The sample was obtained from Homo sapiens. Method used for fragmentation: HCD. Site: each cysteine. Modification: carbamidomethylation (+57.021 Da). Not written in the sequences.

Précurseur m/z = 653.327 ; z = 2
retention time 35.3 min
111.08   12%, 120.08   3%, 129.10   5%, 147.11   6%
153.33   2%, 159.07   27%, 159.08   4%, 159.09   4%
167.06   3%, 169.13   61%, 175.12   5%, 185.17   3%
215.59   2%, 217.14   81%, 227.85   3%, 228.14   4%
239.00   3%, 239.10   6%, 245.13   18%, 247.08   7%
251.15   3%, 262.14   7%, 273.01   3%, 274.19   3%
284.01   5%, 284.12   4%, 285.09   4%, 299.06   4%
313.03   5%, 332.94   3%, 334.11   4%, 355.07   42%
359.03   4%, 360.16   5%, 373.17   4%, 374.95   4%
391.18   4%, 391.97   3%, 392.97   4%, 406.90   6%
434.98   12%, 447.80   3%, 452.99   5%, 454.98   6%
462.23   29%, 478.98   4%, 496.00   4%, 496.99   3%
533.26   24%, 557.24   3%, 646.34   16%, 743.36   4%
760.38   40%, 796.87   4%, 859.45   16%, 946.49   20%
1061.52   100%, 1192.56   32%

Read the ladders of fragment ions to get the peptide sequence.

The 2+ precursor ion, m/z 653.327, has neutral mass 1304.639 Da.

y fragments, read from the C-terminus, starting with one water and one proton (19.018):
y1 147.11: +128.09 = K
y2 262.14: +115.03 = D
y3 391.18: +129.04 = E
y4 462.23: +71.05 = A
y5 533.26: +71.03 = A
y6 646.34: +113.08 = L/I
y7 760.38: +114.04 = N
y8 859.45: +99.07 = V
y9 946.49: +87.04 = S
y10 1061.52: +115.03 = D
y11 1192.56: +131.04 = M
From the end of the y ladder to the whole peptide (MH+): 113.09 = L/I

With a proton (1.007) as the starting point, the b ladder from the N-terminus reads:
b2 245.13: +244.12 = perhaps F + P, or L/I + M (order unknown)
b3 360.16: +115.03 = D

It matches IMDSVNLAAEDK, which is 1304.628 Da by calculation. The steps do not tell L from I, so the letters chosen there are not shown by the ladders.

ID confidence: near certain, 99%
Ion assignments: {"147.11": "y1 +K", "262.14": "y2 +D", "391.18": "y3 +E", "462.23": "y4 +A", "533.26": "y5 +A", "646.34": "y6 +L", "760.38": "y7 +N", "859.45": "y8 +V", "946.49": "y9 +S", "1061.52": "y10 +D", "1192.56": "y11 +M", "245.13": "b2 +IM", "360.16": "b3 +D", "129.10": "y1-H2O", "373.17": "y3-H2O", "743.36": "y7-NH3", "217.14": "a2", "228.14": "int(NL)", "247.08": "int(MD)", "334.11": "int(MDS)"}